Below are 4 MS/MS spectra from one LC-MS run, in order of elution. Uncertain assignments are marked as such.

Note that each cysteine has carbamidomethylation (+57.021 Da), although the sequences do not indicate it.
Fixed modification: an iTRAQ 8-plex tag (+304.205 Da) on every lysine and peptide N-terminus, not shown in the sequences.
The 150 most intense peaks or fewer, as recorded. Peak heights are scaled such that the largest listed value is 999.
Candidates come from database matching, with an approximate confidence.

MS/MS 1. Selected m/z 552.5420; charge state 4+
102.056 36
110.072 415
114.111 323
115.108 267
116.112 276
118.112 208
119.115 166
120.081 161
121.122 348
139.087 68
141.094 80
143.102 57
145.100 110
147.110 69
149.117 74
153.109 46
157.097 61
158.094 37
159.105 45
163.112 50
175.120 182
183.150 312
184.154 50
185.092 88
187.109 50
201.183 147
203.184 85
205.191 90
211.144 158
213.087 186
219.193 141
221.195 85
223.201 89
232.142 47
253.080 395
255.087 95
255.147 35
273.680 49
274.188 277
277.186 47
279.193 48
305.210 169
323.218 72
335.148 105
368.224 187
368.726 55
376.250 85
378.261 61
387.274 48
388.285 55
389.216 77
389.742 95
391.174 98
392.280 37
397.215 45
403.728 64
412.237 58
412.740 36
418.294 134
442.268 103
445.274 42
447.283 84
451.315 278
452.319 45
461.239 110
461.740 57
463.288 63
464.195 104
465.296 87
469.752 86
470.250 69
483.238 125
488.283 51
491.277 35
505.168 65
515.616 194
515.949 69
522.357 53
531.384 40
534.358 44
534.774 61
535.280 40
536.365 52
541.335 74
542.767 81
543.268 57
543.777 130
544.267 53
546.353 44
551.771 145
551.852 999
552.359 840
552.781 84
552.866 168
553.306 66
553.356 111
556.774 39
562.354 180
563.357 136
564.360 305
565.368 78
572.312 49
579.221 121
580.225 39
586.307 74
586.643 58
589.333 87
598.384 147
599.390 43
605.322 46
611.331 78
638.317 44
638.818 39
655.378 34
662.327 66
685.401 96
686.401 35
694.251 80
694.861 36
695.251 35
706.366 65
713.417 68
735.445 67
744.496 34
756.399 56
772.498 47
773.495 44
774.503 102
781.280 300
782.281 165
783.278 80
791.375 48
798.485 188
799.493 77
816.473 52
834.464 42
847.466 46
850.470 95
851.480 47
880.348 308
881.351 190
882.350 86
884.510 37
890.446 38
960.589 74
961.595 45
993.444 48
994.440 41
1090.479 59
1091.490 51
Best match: ANN[Deamidated]TLLNEGQHVHLEGR
Certainty: doubtful
Other contenders: AN[Deamidated]NTLLNEGQHVHLEGR [doubtful]
These differ only in where the modification sits.
Precursor neutral mass: 2206.139 Da
Annotated peaks, assuming the first:
102.056: Imm-E
110.072: Imm-H
114.111: tag reporter
115.108: tag reporter
116.112: tag reporter
118.112: tag reporter
119.115: tag reporter
121.122: tag reporter
158.094: y1-NH3
175.120: y1
232.142: y2
376.250: b1
605.322: b3
611.331: y5
638.317: y11++
638.818: y11++ isotope
694.861: y12++
706.366: b4
847.466: y7

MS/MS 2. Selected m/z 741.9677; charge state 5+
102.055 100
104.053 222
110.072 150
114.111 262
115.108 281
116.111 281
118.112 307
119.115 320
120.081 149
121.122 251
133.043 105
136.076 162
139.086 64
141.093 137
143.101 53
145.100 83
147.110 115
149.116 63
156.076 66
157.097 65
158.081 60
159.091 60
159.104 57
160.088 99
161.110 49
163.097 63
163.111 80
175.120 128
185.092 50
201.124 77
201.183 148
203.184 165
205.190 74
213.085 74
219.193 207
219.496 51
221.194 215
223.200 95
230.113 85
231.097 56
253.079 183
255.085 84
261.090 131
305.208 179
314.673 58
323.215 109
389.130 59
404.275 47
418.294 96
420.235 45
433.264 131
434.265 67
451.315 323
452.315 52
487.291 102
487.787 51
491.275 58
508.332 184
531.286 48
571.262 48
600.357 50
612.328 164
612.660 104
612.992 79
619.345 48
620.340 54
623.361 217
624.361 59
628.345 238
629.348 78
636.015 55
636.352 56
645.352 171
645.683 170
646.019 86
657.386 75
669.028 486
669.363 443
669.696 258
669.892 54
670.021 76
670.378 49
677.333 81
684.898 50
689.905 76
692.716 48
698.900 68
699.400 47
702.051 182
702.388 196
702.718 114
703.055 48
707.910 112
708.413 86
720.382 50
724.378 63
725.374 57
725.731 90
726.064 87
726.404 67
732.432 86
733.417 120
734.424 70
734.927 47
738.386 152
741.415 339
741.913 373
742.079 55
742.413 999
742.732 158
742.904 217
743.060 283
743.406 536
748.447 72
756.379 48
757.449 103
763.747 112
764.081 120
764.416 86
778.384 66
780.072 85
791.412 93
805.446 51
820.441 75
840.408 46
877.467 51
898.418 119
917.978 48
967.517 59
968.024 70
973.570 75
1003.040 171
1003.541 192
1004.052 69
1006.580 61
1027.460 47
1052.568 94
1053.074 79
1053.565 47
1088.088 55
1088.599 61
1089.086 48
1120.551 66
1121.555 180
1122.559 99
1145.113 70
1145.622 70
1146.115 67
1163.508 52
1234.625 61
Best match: RGNVLEPQGIVHDDVAVANMEMECDNGK
Certainty: leaning
Precursor neutral mass: 3704.802 Da
Annotated peaks:
102.055: Imm-E
104.053: Imm-M
110.072: Imm-H
114.111: tag reporter
115.108: tag reporter
116.111: tag reporter
118.112: tag reporter
119.115: tag reporter
121.122: tag reporter
133.043: Imm-C(cam)
451.315: y1
452.315: y1 isotope
487.291: b6++
508.332: y2
612.328: b14+++
612.660: b14+++ isotope
612.992: b14+++ 2nd isotope
619.345: b9-H2O++
628.345: b9++
645.352: b15+++
645.683: b15+++ isotope
646.019: b15+++ 2nd isotope
669.028: b16+++
669.363: b16+++ isotope
669.696: b16+++ 2nd isotope
684.898: b10++
702.051: b17+++
702.388: b17+++ isotope
702.718: b17+++ 2nd isotope
703.055: b17+++ 3rd isotope
720.382: y4-NH3
725.731: b18+++
726.064: b18+++ isotope
726.404: b18+++ 2nd isotope
763.747: b19+++
764.081: b19+++ isotope
764.416: b19+++ 2nd isotope
917.978: b14++
967.517: b15++
968.024: b15++ isotope
973.570: b6
1003.040: b16++
1003.541: b16++ isotope
1004.052: b16++ 2nd isotope
1052.568: b17++
1053.074: b17++ isotope
1088.088: b18++
1088.599: b18++ isotope
1145.113: b19++
1145.622: b19++ isotope
1146.115: b19++ 2nd isotope

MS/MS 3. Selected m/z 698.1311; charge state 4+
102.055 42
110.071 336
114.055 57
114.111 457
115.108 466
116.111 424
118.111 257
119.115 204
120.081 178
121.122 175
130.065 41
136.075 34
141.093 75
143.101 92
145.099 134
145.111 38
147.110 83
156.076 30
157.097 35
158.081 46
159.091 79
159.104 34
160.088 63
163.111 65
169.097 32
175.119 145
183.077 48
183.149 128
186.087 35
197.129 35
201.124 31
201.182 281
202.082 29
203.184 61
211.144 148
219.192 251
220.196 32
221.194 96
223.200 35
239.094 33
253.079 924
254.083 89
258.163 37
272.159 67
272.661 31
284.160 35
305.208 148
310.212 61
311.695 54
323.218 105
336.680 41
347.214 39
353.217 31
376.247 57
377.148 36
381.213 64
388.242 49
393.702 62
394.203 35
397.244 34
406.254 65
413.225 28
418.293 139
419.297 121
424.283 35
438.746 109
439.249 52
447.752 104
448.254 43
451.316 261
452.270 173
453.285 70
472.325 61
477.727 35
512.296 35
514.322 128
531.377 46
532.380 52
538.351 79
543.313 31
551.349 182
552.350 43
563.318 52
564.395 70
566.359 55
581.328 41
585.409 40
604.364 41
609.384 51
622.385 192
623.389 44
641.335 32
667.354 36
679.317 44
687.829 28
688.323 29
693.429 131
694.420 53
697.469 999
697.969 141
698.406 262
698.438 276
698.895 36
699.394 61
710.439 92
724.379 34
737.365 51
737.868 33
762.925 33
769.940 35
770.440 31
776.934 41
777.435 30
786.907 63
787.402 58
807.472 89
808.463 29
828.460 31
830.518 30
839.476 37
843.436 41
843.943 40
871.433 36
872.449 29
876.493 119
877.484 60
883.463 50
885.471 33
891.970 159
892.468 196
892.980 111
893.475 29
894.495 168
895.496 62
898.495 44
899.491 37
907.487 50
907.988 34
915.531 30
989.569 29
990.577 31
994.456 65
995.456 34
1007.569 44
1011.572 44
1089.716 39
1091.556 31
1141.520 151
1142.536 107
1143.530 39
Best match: FVAANSLPLVVDFNHETASK with a sodium ion in place of a proton (+21.982 Da); the site is not settled
Certainty: fairly confident
Precursor neutral mass: 2788.495 Da
Annotated peaks:
102.055: Imm-E
110.071: Imm-H
114.111: tag reporter
115.108: tag reporter
116.111: tag reporter
118.111: tag reporter
119.115: tag reporter
121.122: tag reporter
310.212: internal PLV
347.214: y4-NH3++
413.225: y8+++
424.283: a1
451.316: y1
538.351: y2
551.349: b2
552.350: b2 isotope
604.364: b3-H2O
609.384: y3
622.385: b3
623.389: b3 isotope
679.317: y9-NH3++
687.829: y9++
693.429: b4
710.439: y4
737.365: y10++
737.868: y10++ isotope
786.907: y11++
787.402: y11++ isotope
807.472: b5
839.476: y5
843.436: y12++
843.943: y12++ isotope
876.493: b6-H2O
877.484: b6-NH3
883.463: y13-NH3++
891.970: y13++
892.468: y13++ isotope
894.495: b6
895.496: b6 isotope
989.569: b7-H2O
990.577: b7-H2O isotope
1007.569: b7

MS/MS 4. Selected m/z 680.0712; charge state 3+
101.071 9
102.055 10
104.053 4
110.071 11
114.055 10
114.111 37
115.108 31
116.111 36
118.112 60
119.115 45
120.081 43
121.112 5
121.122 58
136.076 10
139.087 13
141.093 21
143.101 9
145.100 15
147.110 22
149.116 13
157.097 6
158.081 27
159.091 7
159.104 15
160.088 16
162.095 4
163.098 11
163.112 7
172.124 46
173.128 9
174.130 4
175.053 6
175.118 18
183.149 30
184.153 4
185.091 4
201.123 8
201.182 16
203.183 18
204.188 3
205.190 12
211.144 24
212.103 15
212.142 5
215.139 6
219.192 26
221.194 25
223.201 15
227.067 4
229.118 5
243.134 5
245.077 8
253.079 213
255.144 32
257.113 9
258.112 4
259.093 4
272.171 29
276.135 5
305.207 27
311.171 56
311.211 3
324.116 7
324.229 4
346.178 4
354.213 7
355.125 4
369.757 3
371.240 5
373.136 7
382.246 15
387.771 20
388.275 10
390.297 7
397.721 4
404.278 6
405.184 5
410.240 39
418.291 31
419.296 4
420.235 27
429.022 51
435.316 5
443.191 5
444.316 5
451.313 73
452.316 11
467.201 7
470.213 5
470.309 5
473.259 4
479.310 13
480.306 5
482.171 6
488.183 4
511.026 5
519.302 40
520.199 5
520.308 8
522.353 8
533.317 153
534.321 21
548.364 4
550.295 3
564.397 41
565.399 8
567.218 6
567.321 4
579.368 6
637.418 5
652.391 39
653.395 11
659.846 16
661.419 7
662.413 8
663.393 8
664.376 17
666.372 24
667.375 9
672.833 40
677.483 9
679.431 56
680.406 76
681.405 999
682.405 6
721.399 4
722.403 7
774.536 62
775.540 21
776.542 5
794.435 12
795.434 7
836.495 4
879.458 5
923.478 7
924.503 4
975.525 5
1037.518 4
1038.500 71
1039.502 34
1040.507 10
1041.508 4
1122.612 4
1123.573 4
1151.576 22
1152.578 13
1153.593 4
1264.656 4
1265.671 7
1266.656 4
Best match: N[Deamidated]VFQEDILPLLK
Certainty: confident
Precursor neutral mass: 2037.192 Da | Order not shown by the fragments: none
Annotated peaks:
101.071: Imm-Q
102.055: Imm-E
114.111: tag reporter
115.108: tag reporter
116.111: tag reporter
118.112: tag reporter
119.115: tag reporter
121.112: tag reporter
121.122: tag reporter
355.125: internal QED-H2O
373.136: internal QED
387.771: y4++
388.275: y4++ isotope
420.235: b1
444.316: y5++
451.313: y1
452.316: y1 isotope
519.302: b2
520.199: internal FQED
520.308: b2 isotope
564.397: y2
565.399: y2 isotope
666.372: b3
667.375: b3 isotope
677.483: y3
774.536: y4
775.540: y4 isotope
776.542: y4 2nd isotope
794.435: b4
795.434: b4 isotope
923.478: b5
1038.500: b6
1039.502: b6 isotope
1040.507: b6 2nd isotope
1041.508: b6 3rd isotope
1151.576: b7
1152.578: b7 isotope
1264.656: b8

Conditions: Organism(s): Penaeus vannamei. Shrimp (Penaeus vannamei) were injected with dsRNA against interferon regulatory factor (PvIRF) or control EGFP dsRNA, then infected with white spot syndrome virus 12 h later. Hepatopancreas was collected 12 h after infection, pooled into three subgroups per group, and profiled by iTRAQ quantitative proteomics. Experimental condition: material: hepatopancreas; treatment: white spot syndrome virus infection; time: 12 h post infection. The enzyme used for digestion was trypsin. MS instrument: Q Exactive HF.